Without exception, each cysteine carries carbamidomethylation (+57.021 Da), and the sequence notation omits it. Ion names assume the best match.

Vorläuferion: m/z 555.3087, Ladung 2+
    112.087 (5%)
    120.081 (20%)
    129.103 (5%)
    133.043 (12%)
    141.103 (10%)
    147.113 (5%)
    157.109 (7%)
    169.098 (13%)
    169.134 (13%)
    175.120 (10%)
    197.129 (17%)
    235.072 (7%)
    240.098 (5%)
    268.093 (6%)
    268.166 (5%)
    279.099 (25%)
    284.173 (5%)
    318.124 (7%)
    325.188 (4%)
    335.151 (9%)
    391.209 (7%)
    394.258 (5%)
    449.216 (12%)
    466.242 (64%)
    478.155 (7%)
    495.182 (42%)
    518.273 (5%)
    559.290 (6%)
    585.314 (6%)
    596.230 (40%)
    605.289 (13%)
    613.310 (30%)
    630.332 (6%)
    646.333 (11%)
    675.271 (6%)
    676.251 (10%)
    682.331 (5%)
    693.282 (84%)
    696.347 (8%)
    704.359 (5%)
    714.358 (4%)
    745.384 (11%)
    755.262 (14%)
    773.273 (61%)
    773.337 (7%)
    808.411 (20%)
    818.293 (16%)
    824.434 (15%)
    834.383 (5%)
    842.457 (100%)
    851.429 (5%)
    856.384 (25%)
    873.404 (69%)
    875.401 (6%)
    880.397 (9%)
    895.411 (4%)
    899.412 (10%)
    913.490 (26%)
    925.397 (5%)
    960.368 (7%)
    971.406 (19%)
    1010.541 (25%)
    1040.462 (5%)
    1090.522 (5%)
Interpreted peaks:
  147.113 y1
  284.173 y2
  518.273 y4
  646.333 y5
  842.457 y7
  913.490 y8
  1010.541 y9
  197.129 b2
  268.166 b3
  129.103 y1-H2O
  169.134 a2
  325.188 int. PVQ
  559.290 int. PVQYA
  696.347 int. PVQYAH
Best match: VPAPVQYAHK, very high
Modified residues: none
Chemical formula: C52H80N14O13
Monoisotopic mass: 1108.6029 Da
Error: -0.1 ppm
Bond coverage: 7 of 9
Residues the ladder does not order: P4-V5, Y7-A8

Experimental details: Sample conditions: organism: Cuerna striata; material: spermatostyles (pooled from several males); extract: SDS-PAGE gel slice, in-gel tryptic digest; fraction: gel slice 2. For digestion, trypsin was used. MS instrument: Orbitrap Fusion Lumos.